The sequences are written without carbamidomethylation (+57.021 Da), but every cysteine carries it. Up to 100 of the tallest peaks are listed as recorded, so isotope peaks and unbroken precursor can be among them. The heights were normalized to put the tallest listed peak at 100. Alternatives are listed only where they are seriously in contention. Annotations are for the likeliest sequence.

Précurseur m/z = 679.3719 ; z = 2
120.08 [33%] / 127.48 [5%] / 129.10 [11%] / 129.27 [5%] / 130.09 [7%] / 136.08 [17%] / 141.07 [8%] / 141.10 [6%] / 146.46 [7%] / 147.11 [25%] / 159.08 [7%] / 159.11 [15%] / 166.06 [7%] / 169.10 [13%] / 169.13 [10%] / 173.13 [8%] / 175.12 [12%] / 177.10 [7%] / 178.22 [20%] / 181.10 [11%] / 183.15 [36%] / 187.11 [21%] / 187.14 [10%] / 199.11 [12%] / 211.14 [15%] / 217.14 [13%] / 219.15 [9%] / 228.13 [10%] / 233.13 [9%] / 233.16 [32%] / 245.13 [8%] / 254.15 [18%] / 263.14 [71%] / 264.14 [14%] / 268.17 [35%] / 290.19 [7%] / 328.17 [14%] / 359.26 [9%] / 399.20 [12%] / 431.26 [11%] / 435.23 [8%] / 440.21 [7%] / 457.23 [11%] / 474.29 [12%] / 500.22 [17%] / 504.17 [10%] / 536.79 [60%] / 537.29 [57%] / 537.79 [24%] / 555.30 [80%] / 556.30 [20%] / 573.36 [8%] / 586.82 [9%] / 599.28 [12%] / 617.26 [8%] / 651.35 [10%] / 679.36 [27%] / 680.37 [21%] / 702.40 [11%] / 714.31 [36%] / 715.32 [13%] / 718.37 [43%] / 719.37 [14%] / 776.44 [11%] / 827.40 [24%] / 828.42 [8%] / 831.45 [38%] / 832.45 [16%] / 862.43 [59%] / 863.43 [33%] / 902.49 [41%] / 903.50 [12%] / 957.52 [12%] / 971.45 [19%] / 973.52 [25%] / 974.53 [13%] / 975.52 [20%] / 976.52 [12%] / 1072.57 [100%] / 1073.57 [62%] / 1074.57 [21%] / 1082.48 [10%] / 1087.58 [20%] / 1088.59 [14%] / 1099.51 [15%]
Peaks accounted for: y(1) +K (147.11), y(3) +LV (359.26), y(4) +D (474.29), y(5) +V (573.36), y(6) +E (702.40), y(7) +C (862.43), y(8) +L (975.52), y(9) +P (1072.57), y(9)^2+ (536.79), b(2) +VS (187.11), y(1)-H2O (129.10), y(1)-NH3 (130.09), b(2)-H2O (169.10), b(3)-H2O (268.17), a(2) (159.11), int(PLCE) (500.22), int(CEVD) (504.17), int(PLCEV) (599.28), int(PLCEVD) (714.31), y(9)^2+ iso1 (537.29), y(9)^2+ iso2 (537.79), int(PLCEVD) iso1 (715.32), y(7) iso1 (863.43), y(8) iso1 (976.52), y(9) iso1 (1073.57), y(9) iso2 (1074.57)
Peptide matches:
* VSVPLCEVDLVK - 0.99
Modifications: only the fixed ones | Chemical formula: C60H104N14O19S | Precursor mass error: -2.2 ppm | Cleavages seen: 9 of 11 | Protein: Synaptotagmin-17 (SYT17, Q9BSW7) | Organism: Homo sapiens
Likely also present: ASLNAALYPPWR (2+, m/z 679.86): b(2) (159.08), y(1) (175.12), y(4) (555.30), y(5) (718.37), y(6) (831.45), y(7) (902.49), y(8) (973.52)

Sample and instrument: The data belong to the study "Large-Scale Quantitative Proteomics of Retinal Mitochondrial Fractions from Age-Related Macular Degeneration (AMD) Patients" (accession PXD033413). Taxonomy: Homo sapiens. The sample: material: retinal pigment epithelium, organelle-enriched fraction; clinical group: no AMD (Minnesota Grading System stage 1). The proteins underwent trypsin digestion. The measurements were made on Orbitrap Fusion Lumos.